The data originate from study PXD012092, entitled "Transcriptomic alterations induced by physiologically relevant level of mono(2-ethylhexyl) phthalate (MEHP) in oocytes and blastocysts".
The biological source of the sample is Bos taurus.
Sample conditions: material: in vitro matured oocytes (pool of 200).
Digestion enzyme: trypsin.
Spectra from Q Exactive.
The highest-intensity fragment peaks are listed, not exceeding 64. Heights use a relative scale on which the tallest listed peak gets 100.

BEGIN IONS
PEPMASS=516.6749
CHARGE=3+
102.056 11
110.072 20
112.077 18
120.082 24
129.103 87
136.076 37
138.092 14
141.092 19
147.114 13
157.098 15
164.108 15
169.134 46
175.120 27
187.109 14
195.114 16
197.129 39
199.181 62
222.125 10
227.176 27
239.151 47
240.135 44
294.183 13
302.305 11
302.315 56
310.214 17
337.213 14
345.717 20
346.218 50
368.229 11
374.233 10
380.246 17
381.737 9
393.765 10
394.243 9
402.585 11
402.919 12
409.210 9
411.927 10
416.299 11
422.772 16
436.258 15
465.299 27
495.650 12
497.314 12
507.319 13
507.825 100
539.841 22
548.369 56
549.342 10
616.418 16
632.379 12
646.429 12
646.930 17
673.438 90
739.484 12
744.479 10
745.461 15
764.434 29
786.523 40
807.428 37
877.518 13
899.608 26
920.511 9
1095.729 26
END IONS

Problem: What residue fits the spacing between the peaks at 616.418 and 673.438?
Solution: The separation is 57.020, consistent with glycine (G) at residue mass 57.021.

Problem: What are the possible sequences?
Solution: {"QKPVPVLLGSLLKR": 0.99}

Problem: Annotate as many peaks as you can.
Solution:
y1 175.120
b2-H2O 239.151
b2-NH3 240.135
internal-PVP 294.183
internal-PVL 310.214
y7++ 393.765
y3 416.299
b4-NH3 436.258
y10++ 548.369
y5 616.418
b6-NH3 632.379
y12++ 646.429
y12++ isotope 646.930
y6 673.438
b7-H2O 744.479
b7-NH3 745.461
y7 786.523
y8 899.608
y10 1095.729